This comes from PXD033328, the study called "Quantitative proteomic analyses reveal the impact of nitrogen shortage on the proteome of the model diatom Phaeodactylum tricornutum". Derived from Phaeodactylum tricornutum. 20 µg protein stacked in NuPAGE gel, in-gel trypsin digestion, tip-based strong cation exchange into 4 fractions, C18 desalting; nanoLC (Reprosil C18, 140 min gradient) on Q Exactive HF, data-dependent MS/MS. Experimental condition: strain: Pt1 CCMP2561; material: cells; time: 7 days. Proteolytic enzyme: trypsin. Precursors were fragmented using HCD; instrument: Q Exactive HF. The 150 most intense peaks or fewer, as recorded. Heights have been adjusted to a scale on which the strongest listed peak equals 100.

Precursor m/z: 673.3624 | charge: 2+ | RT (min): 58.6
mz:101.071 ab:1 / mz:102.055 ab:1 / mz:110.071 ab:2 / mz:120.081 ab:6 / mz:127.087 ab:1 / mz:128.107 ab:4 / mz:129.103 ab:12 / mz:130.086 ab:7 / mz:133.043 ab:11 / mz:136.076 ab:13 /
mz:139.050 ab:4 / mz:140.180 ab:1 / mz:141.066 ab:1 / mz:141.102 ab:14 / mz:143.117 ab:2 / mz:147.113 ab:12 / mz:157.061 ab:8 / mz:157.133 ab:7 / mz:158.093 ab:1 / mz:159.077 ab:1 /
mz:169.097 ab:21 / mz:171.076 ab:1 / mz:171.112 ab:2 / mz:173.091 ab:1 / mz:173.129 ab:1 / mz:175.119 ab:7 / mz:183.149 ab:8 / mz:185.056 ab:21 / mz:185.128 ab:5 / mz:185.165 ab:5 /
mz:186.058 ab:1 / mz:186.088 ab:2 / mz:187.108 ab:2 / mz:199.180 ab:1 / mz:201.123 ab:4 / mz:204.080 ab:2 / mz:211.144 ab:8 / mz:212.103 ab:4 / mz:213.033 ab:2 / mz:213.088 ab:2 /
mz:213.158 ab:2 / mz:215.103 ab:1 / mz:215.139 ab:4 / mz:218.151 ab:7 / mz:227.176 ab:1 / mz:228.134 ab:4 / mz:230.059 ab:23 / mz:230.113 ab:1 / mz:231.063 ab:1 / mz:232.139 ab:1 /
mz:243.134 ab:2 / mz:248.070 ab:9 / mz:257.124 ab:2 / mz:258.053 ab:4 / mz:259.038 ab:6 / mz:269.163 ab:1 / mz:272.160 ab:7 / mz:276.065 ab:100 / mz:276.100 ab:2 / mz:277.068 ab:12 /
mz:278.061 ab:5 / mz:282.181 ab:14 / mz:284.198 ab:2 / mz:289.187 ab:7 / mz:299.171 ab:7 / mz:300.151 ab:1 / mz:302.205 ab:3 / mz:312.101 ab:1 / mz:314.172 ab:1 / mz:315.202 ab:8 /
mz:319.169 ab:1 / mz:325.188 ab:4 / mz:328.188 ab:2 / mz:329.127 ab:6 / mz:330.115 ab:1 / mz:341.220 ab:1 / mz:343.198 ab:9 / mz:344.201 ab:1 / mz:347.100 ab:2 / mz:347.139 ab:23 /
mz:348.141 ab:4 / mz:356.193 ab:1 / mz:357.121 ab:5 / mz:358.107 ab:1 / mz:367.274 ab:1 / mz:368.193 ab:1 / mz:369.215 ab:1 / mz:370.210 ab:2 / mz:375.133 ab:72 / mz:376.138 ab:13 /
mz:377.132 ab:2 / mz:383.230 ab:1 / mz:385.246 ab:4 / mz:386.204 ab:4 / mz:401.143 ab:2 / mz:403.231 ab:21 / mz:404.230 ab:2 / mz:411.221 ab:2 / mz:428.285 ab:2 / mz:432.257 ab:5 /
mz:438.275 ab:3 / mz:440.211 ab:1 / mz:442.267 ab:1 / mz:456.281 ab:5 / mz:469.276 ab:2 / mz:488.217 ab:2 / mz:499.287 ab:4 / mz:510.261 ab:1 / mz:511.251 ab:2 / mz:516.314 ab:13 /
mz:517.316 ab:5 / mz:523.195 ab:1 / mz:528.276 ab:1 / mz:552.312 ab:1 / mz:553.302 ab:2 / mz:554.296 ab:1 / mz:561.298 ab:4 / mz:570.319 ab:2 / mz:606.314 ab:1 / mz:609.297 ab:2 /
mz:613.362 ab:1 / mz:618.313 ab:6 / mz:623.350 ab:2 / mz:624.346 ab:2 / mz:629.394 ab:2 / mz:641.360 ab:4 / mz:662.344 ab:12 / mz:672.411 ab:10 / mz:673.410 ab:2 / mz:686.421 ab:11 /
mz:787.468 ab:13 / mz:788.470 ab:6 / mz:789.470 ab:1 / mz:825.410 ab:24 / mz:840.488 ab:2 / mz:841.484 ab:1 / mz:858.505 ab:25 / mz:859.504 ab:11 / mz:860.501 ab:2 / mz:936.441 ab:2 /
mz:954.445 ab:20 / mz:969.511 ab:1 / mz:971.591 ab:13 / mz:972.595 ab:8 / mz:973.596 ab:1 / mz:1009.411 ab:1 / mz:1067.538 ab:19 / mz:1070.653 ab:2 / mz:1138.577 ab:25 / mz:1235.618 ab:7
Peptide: C(cam)DVIATGIINAAK
Certainty: 0.99
Modifications: carbamidomethylation on C1
Chemical formula: C57H100N16O19S
Calculated monoisotopic mass: 1344.7071 Da
Precursor error: +2.3 ppm
Bonds covered: 11 of 12
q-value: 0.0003
Protein match: Succinate--CoA ligase [ADP-forming] subunit beta, mitochondrial (PHATRDRAFT_26921, B7FXA2)
Annotation:
| m/z | ion |
|---|---|
| 276.065 | b2 |
| 375.133 | b3 |
| 858.505 | y9 |
| 347.139 | a3 |
| 403.231 | y4 |
| 516.314 | y5 |
| 971.591 | y10 |
| 376.138 | b3 isotope |
| 787.468 | y8 |
| 277.068 | b2 isotope |
| 147.113 | y1 |
| 129.103 | y1-H2O |
| 686.421 | y7 |
| 859.504 | y9 isotope |
| 133.043 | a1 |
| 248.070 | a2 |
| 343.198 | int IATG |
| 972.595 | y10 isotope |
| 315.202 | y6++ |
| 272.160 | y3-NH3 |
| 218.151 | y2 |
| 130.086 | y1-NH3 |
| 299.171 | int INA |
| 289.187 | y3 |
| 157.133 | int IA-CO |
| 788.470 | y8 isotope |
| 185.128 | int IA |
| 517.316 | y5 isotope |
| 185.165 | int VI-CO |
| 357.121 | b3-H2O |
| 212.103 | int ATG-H2O |
| 228.134 | int IN |
| 258.053 | b2-H2O |
| 386.204 | y4-NH3 |
| 201.123 | y2-NH3 |
| 348.141 | a3 isotope |
| 385.246 | int VIAT |
| 499.287 | y5-NH3 |
| 186.088 | int NA |
| 840.488 | y9-H2O |
| 404.230 | y4 isotope |
| 213.158 | int VI |
| 257.124 | int NAA |
| 488.217 | b4 |
| 143.117 | int GI-CO |
| 629.394 | y6 |
| 370.210 | int INAA |
| 328.188 | int DVI |
| 284.198 | int VIA |
| 1070.653 | y11 |
| 187.108 | int DV-CO |
| 171.112 | int GI |
| 860.501 | y9 2nd isotope |
| 841.484 | y9-H2O isotope |
| 199.180 | int II-CO |
| 158.093 | int NA-CO |
| 159.077 | int TG |
| 341.220 | int IIN |
| 973.596 | y10 2nd isotope |
| 789.470 | y8 2nd isotope |
| 173.091 | int AT |
| 227.176 | int II |
| 215.103 | int DV |
| 141.066 | int TG-H2O |
| 230.113 | int ATG |
| 344.201 | int IATG isotope |